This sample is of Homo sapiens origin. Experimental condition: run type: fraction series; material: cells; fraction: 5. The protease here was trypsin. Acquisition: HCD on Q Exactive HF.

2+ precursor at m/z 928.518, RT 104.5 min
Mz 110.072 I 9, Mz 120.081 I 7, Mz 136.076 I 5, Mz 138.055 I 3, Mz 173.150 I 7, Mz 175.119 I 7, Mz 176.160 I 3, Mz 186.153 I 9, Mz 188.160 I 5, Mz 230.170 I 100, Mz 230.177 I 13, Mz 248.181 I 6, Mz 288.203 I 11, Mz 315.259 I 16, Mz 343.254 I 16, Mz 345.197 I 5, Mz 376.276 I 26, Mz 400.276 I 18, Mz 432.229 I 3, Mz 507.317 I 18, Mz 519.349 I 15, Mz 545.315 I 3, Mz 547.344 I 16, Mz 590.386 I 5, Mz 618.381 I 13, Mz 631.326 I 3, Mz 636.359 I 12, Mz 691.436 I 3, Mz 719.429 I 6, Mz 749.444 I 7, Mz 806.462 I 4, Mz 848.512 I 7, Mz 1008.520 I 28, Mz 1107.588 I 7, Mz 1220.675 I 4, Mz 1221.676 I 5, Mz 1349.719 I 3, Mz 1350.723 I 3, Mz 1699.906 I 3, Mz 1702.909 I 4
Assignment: (+229.16)-LGFATSSDVIEMK(+229.16)
Probability: 0.99
Explained intensity: 77%
Protein match: Exosome RNA helicase MTR4 (MTREX, P42285)
Residues: 861-873
Order not shown by the fragments: S7-D8
Peak identities: 376.28 y1 +K(+229.16), 507.32 y2 +M, 636.36 y3 +E, 749.44 y4 +I, 848.51 y5 +V, 343.25 b1 +(+229.16)-L, 400.28 b2 +G, 547.34 b3 +F, 618.38 b4 +A, 719.43 b5 +T, 806.46 b6 +S, 1008.52 b8 +SD, 1107.59 b9 +V, 1220.68 b10 +I, 1349.72 b11 +E, 315.26 a1, 519.35 a3, 590.39 a4, 691.44 a5, 120.08 Imm-F, 230.17 intact tag, 1221.68 b10 13C, 1350.72 b11 13C